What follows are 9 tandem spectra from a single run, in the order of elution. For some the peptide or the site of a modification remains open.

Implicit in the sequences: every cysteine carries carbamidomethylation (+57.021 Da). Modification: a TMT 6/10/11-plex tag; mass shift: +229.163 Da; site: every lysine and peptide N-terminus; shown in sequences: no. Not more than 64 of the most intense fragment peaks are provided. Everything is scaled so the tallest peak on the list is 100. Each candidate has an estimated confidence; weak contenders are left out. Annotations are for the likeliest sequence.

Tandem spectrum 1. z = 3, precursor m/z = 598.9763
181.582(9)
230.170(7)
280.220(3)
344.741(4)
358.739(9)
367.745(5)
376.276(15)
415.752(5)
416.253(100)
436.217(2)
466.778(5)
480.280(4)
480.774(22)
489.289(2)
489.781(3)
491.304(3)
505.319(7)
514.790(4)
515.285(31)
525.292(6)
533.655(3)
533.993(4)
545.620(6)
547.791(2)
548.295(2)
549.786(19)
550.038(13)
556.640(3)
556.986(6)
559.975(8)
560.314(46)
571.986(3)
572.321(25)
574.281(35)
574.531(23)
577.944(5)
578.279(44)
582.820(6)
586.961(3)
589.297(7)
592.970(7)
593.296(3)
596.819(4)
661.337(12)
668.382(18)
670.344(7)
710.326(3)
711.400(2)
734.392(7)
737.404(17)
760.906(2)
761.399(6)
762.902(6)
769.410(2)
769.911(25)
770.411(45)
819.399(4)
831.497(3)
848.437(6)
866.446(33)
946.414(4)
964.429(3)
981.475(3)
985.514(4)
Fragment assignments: nothing assigned
Ranked matches: unassigned

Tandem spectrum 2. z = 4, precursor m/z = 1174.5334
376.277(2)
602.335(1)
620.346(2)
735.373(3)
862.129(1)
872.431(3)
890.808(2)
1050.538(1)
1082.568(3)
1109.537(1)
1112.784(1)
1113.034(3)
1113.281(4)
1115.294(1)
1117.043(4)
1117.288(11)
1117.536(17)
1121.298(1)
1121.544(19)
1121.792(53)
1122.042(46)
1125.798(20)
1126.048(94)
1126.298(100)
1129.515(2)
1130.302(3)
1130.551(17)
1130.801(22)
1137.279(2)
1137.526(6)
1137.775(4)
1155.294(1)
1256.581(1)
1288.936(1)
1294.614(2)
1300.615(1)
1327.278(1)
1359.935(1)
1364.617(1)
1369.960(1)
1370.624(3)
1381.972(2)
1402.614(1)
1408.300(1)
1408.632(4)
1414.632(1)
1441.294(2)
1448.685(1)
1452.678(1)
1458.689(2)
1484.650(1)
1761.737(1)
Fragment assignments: nothing assigned
Ranked matches: unknown

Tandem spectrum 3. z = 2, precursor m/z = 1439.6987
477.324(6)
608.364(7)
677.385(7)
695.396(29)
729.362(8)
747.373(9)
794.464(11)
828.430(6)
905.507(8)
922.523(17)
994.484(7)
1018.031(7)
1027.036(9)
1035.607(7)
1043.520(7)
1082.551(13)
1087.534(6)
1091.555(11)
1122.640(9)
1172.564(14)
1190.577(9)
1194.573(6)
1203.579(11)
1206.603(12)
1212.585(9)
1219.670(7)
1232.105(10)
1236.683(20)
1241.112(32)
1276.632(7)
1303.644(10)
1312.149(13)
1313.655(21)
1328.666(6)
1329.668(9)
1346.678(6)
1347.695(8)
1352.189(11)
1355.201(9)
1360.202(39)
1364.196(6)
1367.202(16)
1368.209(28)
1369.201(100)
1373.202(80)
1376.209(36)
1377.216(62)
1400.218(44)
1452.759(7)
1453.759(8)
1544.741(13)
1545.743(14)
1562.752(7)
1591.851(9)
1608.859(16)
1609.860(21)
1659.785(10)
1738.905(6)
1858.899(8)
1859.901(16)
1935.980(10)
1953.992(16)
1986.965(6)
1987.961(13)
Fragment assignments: 477.32 y2 +TK | 608.36 y3 +M | 695.40 y4 +S | 794.46 y5 +V | 922.52 y6 +Q | 1035.61 y7 +I | 1122.64 y8 +S | 1236.68 y9 +N | 1452.76 y11 +SE | 1608.86 y12 +R | 677.39 y4-H2O | 1935.98 y15-NH3 | 1082.55 y17-NH3^2 | 729.36 b5-H3PO4 | 828.43 b6-H3PO4 | 1043.52 b8-H3PO4 | 1172.56 b9-H3PO4 | 1328.67 b10-H3PO4 | 1544.74 b12-H3PO4 | 1858.90 b15-H3PO4 | 1986.97 b16-H3PO4 | 1329.67 b10-H3PO4+i | 1453.76 y11+i | 1545.74 b12-H3PO4+i | 1609.86 y12+i | 1859.90 b15-H3PO4+i | 1987.96 b16-H3PO4+i
Ranked matches:
1. AS[+79.9663]TEEVSQERSENSIQVSMTK (prob. 55%)
2. AST[+79.9663]EEVSQERSENSIQVSMTK (prob. 30%)
3. ASTEEVS[+79.9663]QERSENSIQVSMTK (prob. 10%)
The doubt is over which residue is modified.
Protein match: Endonuclease ALBA3 (ALBA3, Q8IJX8)
Protein's organism: Plasmodium falciparum

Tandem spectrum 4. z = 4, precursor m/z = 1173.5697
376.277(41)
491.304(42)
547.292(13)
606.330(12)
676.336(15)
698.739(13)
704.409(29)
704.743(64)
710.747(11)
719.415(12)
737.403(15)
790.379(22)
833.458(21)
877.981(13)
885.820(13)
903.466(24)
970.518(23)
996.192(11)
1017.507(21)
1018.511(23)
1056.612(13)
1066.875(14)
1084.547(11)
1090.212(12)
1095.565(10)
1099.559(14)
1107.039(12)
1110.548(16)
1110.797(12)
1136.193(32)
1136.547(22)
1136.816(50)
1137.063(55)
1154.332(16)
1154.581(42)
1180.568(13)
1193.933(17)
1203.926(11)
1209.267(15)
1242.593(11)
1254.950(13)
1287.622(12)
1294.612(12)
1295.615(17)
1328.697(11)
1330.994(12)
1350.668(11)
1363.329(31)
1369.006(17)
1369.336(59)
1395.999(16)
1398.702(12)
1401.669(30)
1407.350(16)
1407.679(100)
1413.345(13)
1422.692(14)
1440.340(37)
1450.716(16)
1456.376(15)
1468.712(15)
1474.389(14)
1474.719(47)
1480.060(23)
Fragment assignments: 376.28 y1 +K | 491.30 y2 +D | 606.33 y3 +D | 719.42 y4 +I | 833.46 y5 +N | 970.52 y6 +H | 1099.56 y7 +E | 547.29 b3 +TSE | 676.34 b4 +E | 790.38 b5 +N | 903.47 b6 +I | 1017.51 b7 +N | 1180.57 b8 +Y | 1294.61 b9 +N | 1018.51 b7+i | 1295.62 b9+i
Ranked matches:
1. TSEENINYNSNNS[+79.9663]NENSVQDKKSVEEHNIDDK (prob. 25%)
2. TSEENINYNSNNSNENS[+79.9663]VQDKKSVEEHNIDDK (prob. 25%)
3. TSEENINYNS[+79.9663]NNSNENSVQDKKSVEEHNIDDK (prob. 20%)
4. TSEENINYNSNNSNENSVQDKKS[+79.9663]VEEHNIDDK (prob. 15%)
The doubt is over which residue is modified.
Protein match: RNA-binding protein musashi, putative (PF3D7_0916700, Q8I2Y5)
Protein's organism: Plasmodium falciparum

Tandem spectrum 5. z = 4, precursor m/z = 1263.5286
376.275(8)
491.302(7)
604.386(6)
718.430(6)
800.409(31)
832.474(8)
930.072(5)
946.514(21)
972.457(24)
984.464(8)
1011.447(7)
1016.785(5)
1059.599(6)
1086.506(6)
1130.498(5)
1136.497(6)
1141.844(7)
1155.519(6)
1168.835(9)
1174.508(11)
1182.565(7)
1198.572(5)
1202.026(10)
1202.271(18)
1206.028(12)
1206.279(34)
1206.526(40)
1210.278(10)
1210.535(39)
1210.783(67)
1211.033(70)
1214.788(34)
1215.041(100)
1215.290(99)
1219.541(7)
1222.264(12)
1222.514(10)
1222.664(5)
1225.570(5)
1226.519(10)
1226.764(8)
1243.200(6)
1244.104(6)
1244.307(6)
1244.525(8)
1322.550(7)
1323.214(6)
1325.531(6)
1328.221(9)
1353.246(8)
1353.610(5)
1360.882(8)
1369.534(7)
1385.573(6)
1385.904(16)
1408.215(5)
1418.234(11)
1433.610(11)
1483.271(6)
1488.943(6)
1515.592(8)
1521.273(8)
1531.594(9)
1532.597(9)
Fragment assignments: 376.28 y1 +K | 491.30 y2 +D | 604.39 y3 +L | 718.43 y4 +N | 832.47 y5 +N | 946.51 y6 +N | 1059.60 y7 +I | 1222.66 y8 +Y | 1016.79 y23^3 | 800.41 b5 | 972.46 b7 +GD | 1086.51 b8 +N | 1531.59 b11 +S[+79.9663]YD | 1155.52 b9-H3PO4 | 1433.61 b11-H3PO4 | 1532.60 b11+i
Ranked matches:
1. LNNNDGDNS[+79.9663]YDNENDMINNDYNERHSGNNS[+79.9663]YINNNLDK (prob. 45%)
2. LNNNDGDNS[+79.9663]YDNENDMINNDYNERHS[+79.9663]GNNSYINNNLDK (prob. 40%)
3. something else (prob. 15%)
The doubt is over which residue is modified.

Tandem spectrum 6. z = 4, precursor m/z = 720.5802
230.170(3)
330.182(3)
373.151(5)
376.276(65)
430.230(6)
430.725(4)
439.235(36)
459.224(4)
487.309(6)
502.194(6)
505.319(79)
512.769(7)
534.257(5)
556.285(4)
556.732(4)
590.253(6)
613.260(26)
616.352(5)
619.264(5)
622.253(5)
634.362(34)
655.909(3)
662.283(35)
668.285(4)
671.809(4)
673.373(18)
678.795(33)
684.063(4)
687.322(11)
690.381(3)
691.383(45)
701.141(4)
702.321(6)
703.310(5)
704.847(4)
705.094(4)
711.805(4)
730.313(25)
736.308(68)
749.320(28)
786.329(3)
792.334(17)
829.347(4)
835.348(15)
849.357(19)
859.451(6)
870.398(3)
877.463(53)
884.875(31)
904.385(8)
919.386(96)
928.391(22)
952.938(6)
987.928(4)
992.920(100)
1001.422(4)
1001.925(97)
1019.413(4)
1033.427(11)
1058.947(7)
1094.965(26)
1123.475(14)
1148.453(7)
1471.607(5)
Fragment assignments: 376.28 y1 +K | 505.32 y2 +E | 634.36 y3 +E | 691.38 y4 +G | 877.46 y5 +W | 439.24 y5^2 | 512.77 y6^2 +F | 556.29 y7^2 +S | 704.85 y10^2 +PEA | 556.73 b7^2 | 622.25 b8^2 +M | 678.80 b9^2 +L | 1471.61 b10 +D | 736.31 b10^2 | 849.36 b12^2 +PE | 884.88 b13^2 +A | 928.39 b14^2 +S | 1001.93 b15^2 +F | 1094.97 b16^2 +W | 1123.48 b17^2 +G | 487.31 y2-H2O | 616.35 y3-H2O | 673.37 y4-H2O | 859.45 y5-H2O | 430.23 y5-H2O^2 | 430.73 y5-NH3^2 | 687.32 b10-H3PO4^2 | 919.39 b14-H2O^2 | 952.94 b15-H3PO4^2 | 992.92 b15-H2O^2 | 373.15 int. WGE | 502.19 int. WGEE | 230.17 tag ion
Ranked matches:
1. SNS[+79.9663]RNDEMLDPEASFWGEEK (prob. 80%)
2. S[+79.9663]NSRNDEMLDPEASFWGEEK (prob. 20%)
The doubt is over which residue is modified.
Protein match: Apical membrane antigen 1 (PF3D7_1133400, Q7KQK5)
Protein's organism: Plasmodium falciparum

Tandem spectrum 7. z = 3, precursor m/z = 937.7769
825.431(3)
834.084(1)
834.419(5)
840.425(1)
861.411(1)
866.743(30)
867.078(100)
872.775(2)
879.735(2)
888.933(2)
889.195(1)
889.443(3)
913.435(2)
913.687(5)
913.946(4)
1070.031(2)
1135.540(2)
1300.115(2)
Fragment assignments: nothing assigned
Ranked matches: none found

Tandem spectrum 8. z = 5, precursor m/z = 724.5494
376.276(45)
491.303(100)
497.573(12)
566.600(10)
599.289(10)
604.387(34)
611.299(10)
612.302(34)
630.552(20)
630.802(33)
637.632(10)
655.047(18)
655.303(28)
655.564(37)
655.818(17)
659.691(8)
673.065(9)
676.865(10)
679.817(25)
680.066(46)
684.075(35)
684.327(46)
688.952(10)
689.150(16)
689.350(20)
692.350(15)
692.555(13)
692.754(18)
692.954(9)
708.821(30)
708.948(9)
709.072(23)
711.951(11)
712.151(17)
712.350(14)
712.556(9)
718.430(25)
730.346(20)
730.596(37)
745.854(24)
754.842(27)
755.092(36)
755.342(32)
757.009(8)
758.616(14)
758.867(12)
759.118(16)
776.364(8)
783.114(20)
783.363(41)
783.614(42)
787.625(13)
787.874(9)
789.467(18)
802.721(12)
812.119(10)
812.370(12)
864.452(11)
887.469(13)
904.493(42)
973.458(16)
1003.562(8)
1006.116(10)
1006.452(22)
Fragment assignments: nothing assigned
Ranked matches: unknown

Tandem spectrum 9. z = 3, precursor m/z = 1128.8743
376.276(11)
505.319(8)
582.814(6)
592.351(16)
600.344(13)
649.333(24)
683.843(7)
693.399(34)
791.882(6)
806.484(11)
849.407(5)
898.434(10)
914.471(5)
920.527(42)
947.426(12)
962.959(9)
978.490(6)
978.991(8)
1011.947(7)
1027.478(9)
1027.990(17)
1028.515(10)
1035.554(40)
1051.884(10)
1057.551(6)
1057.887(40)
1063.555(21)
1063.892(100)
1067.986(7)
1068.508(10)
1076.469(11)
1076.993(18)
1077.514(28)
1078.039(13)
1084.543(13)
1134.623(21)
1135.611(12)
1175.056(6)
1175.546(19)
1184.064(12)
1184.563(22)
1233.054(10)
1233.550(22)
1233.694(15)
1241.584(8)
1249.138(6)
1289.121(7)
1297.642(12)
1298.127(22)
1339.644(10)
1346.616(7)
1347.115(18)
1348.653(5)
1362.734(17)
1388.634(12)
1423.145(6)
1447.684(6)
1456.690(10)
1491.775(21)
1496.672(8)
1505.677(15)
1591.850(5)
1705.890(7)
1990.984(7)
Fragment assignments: 376.28 y1 +K | 505.32 y2 +E | 592.35 y3 +S | 693.40 y4 +T | 806.48 y5 +L | 920.53 y6 +N | 1035.55 y7 +D | 1134.62 y8 +V | 1233.69 y9 +V | 1362.73 y10 +E | 1491.78 y11 +E | 649.33 b7^2 | 947.43 b12^2 | 1011.95 b13^2 +E | 1076.47 b14^2 +E | 1175.55 b16^2 +VV | 1233.05 b17^2 +D | 1346.62 b19^2 +NL | 582.81 b6-H2O^2 | 600.34 b7-H3PO4^2 | 683.84 b8-H3PO4^2 | 791.88 b10-H3PO4^2 | 898.43 b12-H3PO4^2 | 962.96 b13-H3PO4^2 | 1027.48 b14-H3PO4^2 | 1184.06 b17-H3PO4^2 | 1388.63 b20-NH3^2 | 1496.67 b22-NH3^2 | 1184.56 b17-H3PO4^2+i | 1233.55 b17^2+i | 1347.12 b19^2+i
Ranked matches:
1. KNS[+79.9663]NTVDS[+79.9663]SENVEEVVDNLTSEK (prob. 55%)
2. KNSNT[+79.9663]VDS[+79.9663]SENVEEVVDNLTSEK (prob. 35%)
The doubt is over which residue is modified.
Protein match: KS1 protein (PF3D7_1441100, Q8IL59)
Protein's organism: Plasmodium falciparum

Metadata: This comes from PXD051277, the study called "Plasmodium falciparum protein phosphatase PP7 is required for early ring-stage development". Sampled organism(s): Plasmodium falciparum 3D7. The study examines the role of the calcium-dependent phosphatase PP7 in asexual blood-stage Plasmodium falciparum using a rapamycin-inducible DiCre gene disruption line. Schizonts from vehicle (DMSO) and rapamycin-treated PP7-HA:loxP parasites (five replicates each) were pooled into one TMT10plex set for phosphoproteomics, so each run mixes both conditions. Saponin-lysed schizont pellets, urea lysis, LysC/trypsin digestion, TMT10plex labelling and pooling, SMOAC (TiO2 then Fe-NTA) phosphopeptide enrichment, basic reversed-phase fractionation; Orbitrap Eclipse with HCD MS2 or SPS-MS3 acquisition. Digested with trypsin. Precursors were fragmented using CID; instrument: Orbitrap Eclipse.